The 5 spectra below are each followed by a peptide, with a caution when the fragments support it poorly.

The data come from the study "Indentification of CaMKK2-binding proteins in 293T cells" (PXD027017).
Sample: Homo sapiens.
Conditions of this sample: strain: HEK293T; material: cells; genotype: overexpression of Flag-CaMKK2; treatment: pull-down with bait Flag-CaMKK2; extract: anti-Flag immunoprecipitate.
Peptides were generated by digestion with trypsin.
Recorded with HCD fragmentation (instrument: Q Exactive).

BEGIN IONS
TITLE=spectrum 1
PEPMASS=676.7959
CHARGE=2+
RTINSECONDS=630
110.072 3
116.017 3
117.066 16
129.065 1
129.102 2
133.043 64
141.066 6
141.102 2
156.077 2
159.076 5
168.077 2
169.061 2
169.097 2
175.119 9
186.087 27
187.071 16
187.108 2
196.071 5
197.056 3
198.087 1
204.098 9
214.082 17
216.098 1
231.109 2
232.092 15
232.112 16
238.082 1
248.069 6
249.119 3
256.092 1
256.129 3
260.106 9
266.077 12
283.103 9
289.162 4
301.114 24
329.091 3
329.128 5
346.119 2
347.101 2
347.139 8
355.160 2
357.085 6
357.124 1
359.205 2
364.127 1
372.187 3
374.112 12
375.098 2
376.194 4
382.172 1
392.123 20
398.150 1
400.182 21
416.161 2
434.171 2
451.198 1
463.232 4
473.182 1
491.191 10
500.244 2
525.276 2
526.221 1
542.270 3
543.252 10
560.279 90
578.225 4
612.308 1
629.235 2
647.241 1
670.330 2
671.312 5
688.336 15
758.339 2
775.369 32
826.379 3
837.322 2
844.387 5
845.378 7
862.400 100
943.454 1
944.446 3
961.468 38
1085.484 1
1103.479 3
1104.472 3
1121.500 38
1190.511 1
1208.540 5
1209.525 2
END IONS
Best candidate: [Carbamidomethyl]-SSC[Carbamidomethyl]VSSQPSSNR (prob. 85%)
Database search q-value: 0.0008
Peak assignments: a1 at 117.066, imm C(cam) at 133.043, int(VS-H2O) at 169.097, y1 at 175.119, int(VS) at 187.108, int(SQ-H2O) at 198.087, a2 at 204.098, b2-H2O at 214.082, int(SQ) at 216.098, b2 at 232.092, int(C[Carbamidomethyl]V-CO) at 232.112, int(SC[Carbamidomethyl]) at 248.069, int(C[Carbamidomethyl]V) at 260.106, y2 at 289.162, int(SC[Carbamidomethyl]V-H2O) at 329.128, int(SC[Carbamidomethyl]V) at 347.139, a3 at 364.127, b3-H2O at 374.112, y3 at 376.194, b3 at 392.123, int(SSQP) at 400.182, int(SC[Carbamidomethyl]VS) at 434.171, b4-H2O at 473.182, b4 at 491.191, y5-H2O at 542.270, y5-NH3 at 543.252, y5 at 560.279, b5 at 578.225, b6-H2O at 647.241, y6-H2O at 670.330, y6-NH3 at 671.312, y6 at 688.336, y7-NH3 at 758.339, y7 at 775.369, y8-H2O at 844.387, y8-NH3 at 845.378, y8 at 862.400, y9-H2O at 943.454, y9-NH3 at 944.446, y9 at 961.468, y10-H2O at 1103.479, y10-NH3 at 1104.472, y10 at 1121.500, y11-H2O at 1190.511, y11 at 1208.540

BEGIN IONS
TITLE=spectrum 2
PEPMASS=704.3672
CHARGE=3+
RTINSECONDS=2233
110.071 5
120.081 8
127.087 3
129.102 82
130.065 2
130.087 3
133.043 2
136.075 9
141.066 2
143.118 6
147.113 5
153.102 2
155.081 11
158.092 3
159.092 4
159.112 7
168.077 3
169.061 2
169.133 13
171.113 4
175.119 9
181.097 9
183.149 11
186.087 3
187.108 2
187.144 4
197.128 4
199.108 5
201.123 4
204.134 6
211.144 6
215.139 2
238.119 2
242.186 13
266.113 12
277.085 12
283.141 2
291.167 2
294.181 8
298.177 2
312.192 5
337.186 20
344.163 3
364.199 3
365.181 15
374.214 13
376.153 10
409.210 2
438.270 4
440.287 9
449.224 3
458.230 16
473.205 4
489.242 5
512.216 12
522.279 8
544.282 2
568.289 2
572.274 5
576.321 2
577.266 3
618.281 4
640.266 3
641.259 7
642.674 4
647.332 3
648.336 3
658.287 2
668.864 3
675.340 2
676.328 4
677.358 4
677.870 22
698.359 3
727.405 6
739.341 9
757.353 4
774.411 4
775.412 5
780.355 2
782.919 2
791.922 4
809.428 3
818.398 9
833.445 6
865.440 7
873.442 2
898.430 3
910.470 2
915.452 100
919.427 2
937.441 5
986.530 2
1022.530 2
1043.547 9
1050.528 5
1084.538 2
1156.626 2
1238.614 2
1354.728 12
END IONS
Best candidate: QGPVM[Oxidation]EVPTLKPLSEDQAR (prob. 99%)
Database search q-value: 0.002
Cleavage: one end was not made by the enzyme
Peak assignments: int(GP-CO) at 127.087, int(GP) at 155.081, a2 at 158.092, b2-H2O at 168.077, b2-NH3 at 169.061, int(PV-CO) at 169.133, int(PT-CO) at 171.113, y1 at 175.119, int(PT-H2O) at 181.097, int(PL-CO) at 183.149, b2 at 186.087, int(TL-CO) at 187.144, int(PV) at 197.128, int(PT) at 199.108, int(LS) at 201.123, int(PL) at 211.144, int(TL) at 215.139, int(LK) at 242.186, b3-NH3 at 266.113, int(M[Oxidation]E) at 277.085, b3 at 283.141, int(PTL-H2O) at 294.181, int(VPT) at 298.177, int(PTL) at 312.192, int(PVM[Oxidation]) at 344.163, b4-H2O at 364.199, b4-NH3 at 365.181, y3 at 374.214, int(VM[Oxidation]E) at 376.153, int(PTLK) at 440.287, y8-H2O++ at 449.224, y8++ at 458.230, int(PVM[Oxidation]E) at 473.205, y4 at 489.242, b5-NH3 at 512.216, y9++ at 522.279, int(PVM[Oxidation]EV) at 572.274, y5 at 618.281, b6-H2O at 640.266, b6-NH3 at 641.259, y17+++ at 642.674, b6 at 658.287, y12-H2O++ at 668.864, y12++ at 677.870, p-H2O+++ at 698.359, y13++ at 727.405, b7-H2O at 739.341, b7 at 757.353, y14-H2O++ at 782.919, y14++ at 791.922, y7 at 818.398, y15-CH4SO++ at 833.445, y15++ at 865.440, y8-NH3 at 898.430, y8 at 915.452, b9-H2O at 937.441, y9 at 1043.547, b10-H2O at 1050.528, y10 at 1156.626, y12 at 1354.728

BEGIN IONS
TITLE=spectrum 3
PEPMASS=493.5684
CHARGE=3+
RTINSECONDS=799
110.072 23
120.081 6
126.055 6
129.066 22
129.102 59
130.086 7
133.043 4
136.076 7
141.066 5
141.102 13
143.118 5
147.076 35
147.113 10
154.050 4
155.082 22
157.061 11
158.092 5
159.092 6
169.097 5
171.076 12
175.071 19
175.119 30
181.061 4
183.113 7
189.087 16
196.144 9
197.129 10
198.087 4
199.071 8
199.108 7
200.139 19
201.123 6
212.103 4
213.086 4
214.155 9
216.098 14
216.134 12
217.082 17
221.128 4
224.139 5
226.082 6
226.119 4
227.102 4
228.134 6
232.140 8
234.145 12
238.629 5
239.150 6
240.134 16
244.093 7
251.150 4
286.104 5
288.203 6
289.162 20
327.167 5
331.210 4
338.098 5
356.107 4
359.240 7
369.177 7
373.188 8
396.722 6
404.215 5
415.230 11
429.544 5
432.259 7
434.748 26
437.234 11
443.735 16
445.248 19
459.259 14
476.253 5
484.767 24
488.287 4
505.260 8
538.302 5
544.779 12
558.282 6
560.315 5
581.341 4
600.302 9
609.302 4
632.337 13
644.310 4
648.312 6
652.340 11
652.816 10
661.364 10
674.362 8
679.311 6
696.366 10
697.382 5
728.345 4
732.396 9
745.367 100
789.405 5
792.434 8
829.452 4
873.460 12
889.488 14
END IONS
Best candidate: SSSESQKPC[Carbamidomethyl]EALR (prob. 99%)
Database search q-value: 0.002
Cleavage: one end was not made by the enzyme
Peak assignments: imm C(cam) at 133.043, a2 at 147.076, b2-H2O at 157.061, y1-NH3 at 158.092, b2 at 175.071, y1 at 175.119, b3-H2O at 244.093, y2 at 288.203, y3 at 359.240, y6++ at 373.188, y7++ at 437.234, y4 at 488.287, y9++ at 544.779, y10-H2O++ at 600.302, y10++ at 609.302, y11-NH3++ at 644.310, y5 at 648.312, y11++ at 652.816, y6-NH3 at 728.345, y6 at 745.367, y7 at 873.460

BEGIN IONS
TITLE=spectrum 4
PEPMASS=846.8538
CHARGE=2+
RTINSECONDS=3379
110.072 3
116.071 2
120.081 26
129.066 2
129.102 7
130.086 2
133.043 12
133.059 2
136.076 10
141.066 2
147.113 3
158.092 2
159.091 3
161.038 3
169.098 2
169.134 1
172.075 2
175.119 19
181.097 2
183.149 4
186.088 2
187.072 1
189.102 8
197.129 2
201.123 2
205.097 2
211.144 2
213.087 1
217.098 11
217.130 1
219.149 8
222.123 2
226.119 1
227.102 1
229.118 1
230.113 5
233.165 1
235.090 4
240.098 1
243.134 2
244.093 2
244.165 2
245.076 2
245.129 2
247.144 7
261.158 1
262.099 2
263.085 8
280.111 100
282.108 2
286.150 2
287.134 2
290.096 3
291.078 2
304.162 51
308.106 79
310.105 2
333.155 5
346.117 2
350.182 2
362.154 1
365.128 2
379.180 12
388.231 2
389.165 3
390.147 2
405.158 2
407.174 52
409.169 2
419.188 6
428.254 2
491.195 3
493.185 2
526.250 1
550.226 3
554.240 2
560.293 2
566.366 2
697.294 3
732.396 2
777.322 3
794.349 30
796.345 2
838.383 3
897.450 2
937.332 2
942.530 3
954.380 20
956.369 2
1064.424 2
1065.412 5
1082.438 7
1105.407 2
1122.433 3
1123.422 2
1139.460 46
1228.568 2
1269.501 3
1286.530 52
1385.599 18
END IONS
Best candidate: C[Carbamidomethyl]FVFGQC[Carbamidomethyl]PFMDER (prob. 99%)
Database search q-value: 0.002
Cleavage: one end was not made by the enzyme
Peak assignments: imm F at 120.081, a1 at 133.043, y1-NH3 at 158.092, y1 at 175.119, int(GQ) at 186.088, int(FG) at 205.097, int(FV-CO) at 219.149, int(DE) at 245.076, int(PF) at 245.129, int(FV) at 247.144, a2 at 280.111, y2-H2O at 286.150, y2-NH3 at 287.134, b2-H2O at 290.096, y2 at 304.162, b2 at 308.106, int(FGQ) at 333.155, int(GQC[Carbamidomethyl]) at 346.117, a3 at 379.180, b3-H2O at 389.165, int(C[Carbamidomethyl]PF) at 405.158, b3 at 407.174, y3 at 419.188, int(PFMD) at 491.195, int(FGQC[Carbamidomethyl]) at 493.185, a4 at 526.250, y4 at 550.226, b4 at 554.240, y5 at 697.294, y6-NH3 at 777.322, y6 at 794.349, y7 at 954.380, y8-H2O at 1064.424, y8-NH3 at 1065.412, y8 at 1082.438, y9-NH3 at 1122.433, y9 at 1139.460, y10-NH3 at 1269.501, y10 at 1286.530, y11 at 1385.599

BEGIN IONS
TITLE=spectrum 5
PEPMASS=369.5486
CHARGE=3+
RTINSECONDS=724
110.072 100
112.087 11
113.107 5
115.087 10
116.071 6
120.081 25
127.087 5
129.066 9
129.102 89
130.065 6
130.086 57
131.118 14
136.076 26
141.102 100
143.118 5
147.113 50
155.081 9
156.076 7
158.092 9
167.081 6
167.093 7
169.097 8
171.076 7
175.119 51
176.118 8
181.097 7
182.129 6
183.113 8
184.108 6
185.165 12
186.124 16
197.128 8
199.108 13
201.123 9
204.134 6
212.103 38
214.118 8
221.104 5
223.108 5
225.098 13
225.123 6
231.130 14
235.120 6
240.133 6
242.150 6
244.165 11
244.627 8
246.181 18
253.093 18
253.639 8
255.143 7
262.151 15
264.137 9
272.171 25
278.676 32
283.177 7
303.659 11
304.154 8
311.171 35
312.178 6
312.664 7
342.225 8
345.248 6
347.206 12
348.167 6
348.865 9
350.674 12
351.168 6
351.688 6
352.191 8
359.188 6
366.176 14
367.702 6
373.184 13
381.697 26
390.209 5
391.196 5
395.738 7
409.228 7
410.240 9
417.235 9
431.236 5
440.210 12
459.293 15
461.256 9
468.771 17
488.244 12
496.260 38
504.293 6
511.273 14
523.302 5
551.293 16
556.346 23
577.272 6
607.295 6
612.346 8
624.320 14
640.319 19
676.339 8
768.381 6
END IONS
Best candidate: K[Carbamidomethyl]LDHPNVVK (prob. 45%); or [Carbamidomethyl]-KLDHPNVVK (prob. 45%)
The fragments leave the site open.
Peak assignments under the best match: imm H at 110.072, y1-H2O at 129.102, y1-NH3 at 130.086, b2-H2O++ at 141.102, y1 at 147.113, b3-NH3++ at 199.108, y2 at 246.181, y5++ at 278.676, int(PNV) at 311.171, y3 at 345.248, y6++ at 347.206, int(LDH) at 366.176, b6-NH3++ at 373.184, b6++ at 381.697, int(PNVV) at 410.240, b7++ at 431.236, y4 at 459.293, y8++ at 461.256, a4 at 523.302, b4 at 551.293, y5 at 556.346